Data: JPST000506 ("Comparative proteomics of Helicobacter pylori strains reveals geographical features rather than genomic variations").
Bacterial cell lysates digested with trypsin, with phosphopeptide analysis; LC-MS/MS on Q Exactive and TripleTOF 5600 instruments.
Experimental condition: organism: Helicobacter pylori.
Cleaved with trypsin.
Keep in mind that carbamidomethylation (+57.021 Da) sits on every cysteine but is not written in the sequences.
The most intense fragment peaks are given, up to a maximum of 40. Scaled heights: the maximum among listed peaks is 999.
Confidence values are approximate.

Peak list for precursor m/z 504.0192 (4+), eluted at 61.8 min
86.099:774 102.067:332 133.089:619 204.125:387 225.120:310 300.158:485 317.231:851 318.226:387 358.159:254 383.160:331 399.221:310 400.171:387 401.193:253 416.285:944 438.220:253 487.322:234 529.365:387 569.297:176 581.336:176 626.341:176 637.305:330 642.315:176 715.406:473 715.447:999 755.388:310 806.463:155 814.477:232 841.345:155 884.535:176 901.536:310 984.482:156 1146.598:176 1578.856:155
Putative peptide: INDGILELDESVGELVLGK
Posterior probability: 0.90
Elemental formula: C88H149N21O32
Calculated monoisotopic mass: 2012.0678 Da
Precursor mass error: -9.9 ppm
Bond coverage: 6 of 18
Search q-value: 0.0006
Source protein: Phenylalanine--tRNA ligase beta subunit (pheT, P56145)
Position in protein: 127-145
Organism: Helicobacter pylori
Observed mass: 2012.048 Da
Order not fixed by the main ion series: I1-L6, L8-E10, S11-V12, G13-E14, V16-K19
Fragment matches: y7+ 715.447, y4+ 416.285, Imm-L/I 86.099, y5+ 529.365, b4-NH3+ 383.160, int(DGIL) 399.221, b7+ 755.388, y9+ 901.536, int(ELD) 358.159, b6+ 626.341